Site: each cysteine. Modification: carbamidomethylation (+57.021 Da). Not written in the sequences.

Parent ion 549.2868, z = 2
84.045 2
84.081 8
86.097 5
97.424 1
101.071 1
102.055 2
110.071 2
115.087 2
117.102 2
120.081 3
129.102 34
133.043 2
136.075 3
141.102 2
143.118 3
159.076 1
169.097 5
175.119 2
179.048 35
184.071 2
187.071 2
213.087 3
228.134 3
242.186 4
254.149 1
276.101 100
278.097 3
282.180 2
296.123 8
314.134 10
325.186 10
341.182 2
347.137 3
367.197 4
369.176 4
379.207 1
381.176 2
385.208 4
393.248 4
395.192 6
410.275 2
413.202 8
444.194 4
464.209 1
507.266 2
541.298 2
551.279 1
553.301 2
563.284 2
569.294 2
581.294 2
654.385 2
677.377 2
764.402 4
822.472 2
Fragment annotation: {"179.048": "y(1)", "276.101": "y(2)", "347.137": "y(3)", "444.194": "y(4)", "242.186": "b(2)", "654.385": "b(6)", "822.472": "b(8)", "141.102": "internal PA-CO", "169.097": "internal PA", "213.087": "internal PD", "296.123": "internal PDT-H2O", "314.134": "internal PDT", "341.182": "internal KPD", "413.202": "internal PDTV", "581.294": "internal PDTVPA", "84.081": "K-NH3 immonium", "86.097": "L/I immonium", "133.043": "C(cam) immonium"}
Likeliest peptide: LKPDTVPAPC - 0.98
Calculated mass: 1096.5587 Da
Explained intensity: 61%
Bonds covered: 5 of 9
Species: Homo sapiens
Specificity: one end was not made by the enzyme
Order taken from the database: L1-K2, P3-V6

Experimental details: The sample derives from Homo sapiens. The study surveys proteins other than human chorionic gonadotrophin in commercial hCG pharmaceutical formulations. Several batches of urine-derived products and one recombinant product were digested and analysed by shotgun proteomics to identify contaminating urinary proteins. Enzymatic digestion was performed using trypsin. Tandem mass spectra were obtained on Q Exactive by means of HCD fragmentation.